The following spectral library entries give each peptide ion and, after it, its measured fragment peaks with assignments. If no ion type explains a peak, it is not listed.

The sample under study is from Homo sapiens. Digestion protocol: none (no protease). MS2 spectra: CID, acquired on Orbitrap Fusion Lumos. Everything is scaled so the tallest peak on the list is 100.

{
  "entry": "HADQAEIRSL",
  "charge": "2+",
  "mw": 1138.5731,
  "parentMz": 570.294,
  "peak_list": [[209.103, 39, "b2"], [306.119, 35, "b3-H2O"], [324.129, 25, "b3"], [452.224, 7, "b8-H2O++"], [461.229, 34, "b8++"], [488.318, 73, "y4"], [523.225, 11, "b5"], [617.357, 9, "y5"], [652.268, 28, "b6"], [688.394, 10, "y6"], [798.444, 9, "y7-H2O"], [816.456, 71, "y7"], [931.484, 100, "y8"], [1002.518, 44, "y9"]]
}
Match confidence: 99%